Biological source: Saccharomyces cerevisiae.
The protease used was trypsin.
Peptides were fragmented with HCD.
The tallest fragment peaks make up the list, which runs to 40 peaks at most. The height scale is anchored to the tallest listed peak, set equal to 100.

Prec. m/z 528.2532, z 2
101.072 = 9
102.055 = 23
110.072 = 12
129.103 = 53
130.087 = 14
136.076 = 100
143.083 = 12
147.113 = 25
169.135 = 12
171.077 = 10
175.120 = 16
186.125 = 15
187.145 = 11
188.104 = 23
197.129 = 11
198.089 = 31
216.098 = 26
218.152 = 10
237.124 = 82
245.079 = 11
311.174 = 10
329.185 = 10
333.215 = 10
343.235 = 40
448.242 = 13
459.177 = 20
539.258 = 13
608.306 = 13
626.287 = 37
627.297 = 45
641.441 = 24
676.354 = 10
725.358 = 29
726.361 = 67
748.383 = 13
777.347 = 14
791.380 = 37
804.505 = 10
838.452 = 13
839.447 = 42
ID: TYDEVDVSK
Confidence: 0.99
Modifications: none
Mass error: +9.4 ppm
Explained intensity: 40%
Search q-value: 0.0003
Organism: Saccharomyces cerevisiae
Observed mass: 1054.492 Da
Residues the ladder does not order: T1-Y2, E4-V5, V7-S8
Assignments: 102.06 imm(E), 129.10 y1-H2O, 130.09 y1-NH3, 136.08 imm(Y), 147.11 y1, 237.12 a2, 333.22 y3, 448.24 y4, 459.18 DEVD internal, 676.35 y6, 791.38 y7